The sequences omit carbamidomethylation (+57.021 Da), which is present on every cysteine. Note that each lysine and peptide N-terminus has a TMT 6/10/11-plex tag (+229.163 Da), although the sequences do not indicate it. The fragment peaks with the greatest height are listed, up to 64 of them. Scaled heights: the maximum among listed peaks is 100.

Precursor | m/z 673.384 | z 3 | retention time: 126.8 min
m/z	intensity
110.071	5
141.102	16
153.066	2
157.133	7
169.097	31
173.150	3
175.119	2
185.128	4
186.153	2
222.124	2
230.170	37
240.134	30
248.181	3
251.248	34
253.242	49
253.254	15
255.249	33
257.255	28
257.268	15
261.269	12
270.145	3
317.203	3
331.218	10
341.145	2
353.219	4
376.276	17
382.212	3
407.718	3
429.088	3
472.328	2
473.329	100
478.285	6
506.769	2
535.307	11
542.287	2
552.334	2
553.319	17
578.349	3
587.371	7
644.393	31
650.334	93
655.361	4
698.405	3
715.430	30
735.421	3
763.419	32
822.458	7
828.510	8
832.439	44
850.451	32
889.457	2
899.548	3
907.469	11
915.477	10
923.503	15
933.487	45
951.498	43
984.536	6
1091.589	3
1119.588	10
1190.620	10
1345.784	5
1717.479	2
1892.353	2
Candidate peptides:
1. TFGDLSTPAAIAGNPK (firm)
Modifications: only the fixed ones
Elemental formula: C85[13C]8H150N20[15N]2O27
Calculated monoisotopic mass: 2017.1250 Da
Intensity explained: 71%
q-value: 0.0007
Species: Cyprinodon variegatus
Neutral mass: 2017.130 Da
Cleavage: one end was not made by the enzyme
Stretches of unproven order: P8-A9
Peak labels:
m/z 376.276: y1+
m/z 473.329: y2+
m/z 587.371: y3+
m/z 644.393: y4+
m/z 715.430: y5+
m/z 828.510: y6+
m/z 899.548: y7+
m/z 331.218: b1+
m/z 478.285: b2+
m/z 535.307: b3+
m/z 650.334: b4+
m/z 763.419: b5+
m/z 850.451: b6+
m/z 951.498: b7+
m/z 1119.588: b9+
m/z 1190.620: b10+
m/z 698.405: y5-NH3+
m/z 832.439: b6-H2O+
m/z 933.487: b7-H2O+
m/z 735.421: a5+
m/z 822.458: a6+
m/z 923.503: a7+
m/z 1091.589: a9+
m/z 141.102: int. PA-CO
m/z 157.133: int. AI-CO
m/z 169.097: int. PA
m/z 185.128: int. AI
m/z 240.134: int. PAA
m/z 270.145: int. TPA
m/z 353.219: int. PAAI
m/z 230.170: cleaved tag

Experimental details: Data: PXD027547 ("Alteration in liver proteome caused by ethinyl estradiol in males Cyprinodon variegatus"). Sample source (organism): Cyprinodon variegatus. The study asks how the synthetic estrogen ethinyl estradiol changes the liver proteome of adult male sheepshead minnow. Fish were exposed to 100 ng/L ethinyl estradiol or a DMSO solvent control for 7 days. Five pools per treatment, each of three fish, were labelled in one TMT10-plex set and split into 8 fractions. The enzyme used for digestion was trypsin. MS/MS acquired on LTQ Orbitrap Elite.